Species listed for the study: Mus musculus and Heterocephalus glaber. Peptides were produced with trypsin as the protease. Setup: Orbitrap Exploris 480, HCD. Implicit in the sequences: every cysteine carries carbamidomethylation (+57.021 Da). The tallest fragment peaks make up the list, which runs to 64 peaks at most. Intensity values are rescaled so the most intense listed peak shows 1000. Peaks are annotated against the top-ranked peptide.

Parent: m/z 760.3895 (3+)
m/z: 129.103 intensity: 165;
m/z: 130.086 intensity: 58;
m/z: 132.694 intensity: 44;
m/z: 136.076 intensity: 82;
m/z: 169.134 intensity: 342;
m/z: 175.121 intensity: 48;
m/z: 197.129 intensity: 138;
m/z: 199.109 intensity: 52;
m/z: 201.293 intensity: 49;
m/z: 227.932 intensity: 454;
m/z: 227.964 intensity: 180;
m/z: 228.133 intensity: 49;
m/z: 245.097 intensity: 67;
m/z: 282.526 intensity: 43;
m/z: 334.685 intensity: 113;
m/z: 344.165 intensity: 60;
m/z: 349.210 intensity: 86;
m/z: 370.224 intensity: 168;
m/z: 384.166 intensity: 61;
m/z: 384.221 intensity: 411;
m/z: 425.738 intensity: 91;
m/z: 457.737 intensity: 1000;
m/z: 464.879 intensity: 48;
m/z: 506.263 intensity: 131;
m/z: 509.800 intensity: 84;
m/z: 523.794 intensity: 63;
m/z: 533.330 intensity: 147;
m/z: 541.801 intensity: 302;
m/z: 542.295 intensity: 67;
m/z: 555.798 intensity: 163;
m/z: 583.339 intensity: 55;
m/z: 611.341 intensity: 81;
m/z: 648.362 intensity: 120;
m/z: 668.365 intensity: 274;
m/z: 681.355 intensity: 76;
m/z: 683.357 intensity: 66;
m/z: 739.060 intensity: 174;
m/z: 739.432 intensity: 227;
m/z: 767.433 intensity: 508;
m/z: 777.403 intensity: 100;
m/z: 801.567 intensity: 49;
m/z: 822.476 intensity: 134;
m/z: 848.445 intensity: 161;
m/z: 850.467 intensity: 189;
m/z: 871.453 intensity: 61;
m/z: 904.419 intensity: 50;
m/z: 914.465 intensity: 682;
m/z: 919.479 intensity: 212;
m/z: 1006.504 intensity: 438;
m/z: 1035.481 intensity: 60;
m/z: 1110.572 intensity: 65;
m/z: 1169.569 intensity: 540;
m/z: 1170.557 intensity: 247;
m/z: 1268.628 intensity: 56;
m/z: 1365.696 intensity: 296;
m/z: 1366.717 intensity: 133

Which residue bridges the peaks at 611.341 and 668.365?
The gap comes to 57.024. The residue that fits is glycine (G), residue mass 57.021.

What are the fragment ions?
[(349.210, "y(3) +TTK"), (533.330, "y(5) +AL"), (648.362, "y(6) +D"), (777.403, "y(7) +E"), (848.445, "y(8) +A"), (919.479, "y(9) +A"), (1006.504, "y(10) +S"), (1169.569, "y(11) +Y"), (1268.628, "y(12) +V"), (1365.696, "y(13) +P"), (683.357, "y(13)++"), (611.341, "b(5)"), (668.365, "b(6) +G"), (334.685, "b(6)++"), (767.433, "b(7) +V"), (384.221, "b(7)++"), (914.465, "b(8) +M(+15.99)"), (457.737, "b(8)++"), (506.263, "b(9)++ +P"), (1110.572, "b(10) +V"), (555.798, "b(10)++"), (129.103, "y(1)-H2O"), (130.086, "y(1)-NH3"), (850.467, "b(8)-CH4SO"), (739.432, "a(7)"), (739.060, "precursor-CH4SO+++"), (169.134, "internal PV-CO"), (197.129, "internal PV"), (245.097, "internal M(+15.99)P"), (344.165, "internal VM(+15.99)P"), (136.076, "imm Y")]

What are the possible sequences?
HRGFLGVM(+15.99)PVYSAAEDALTTK, probability 0.99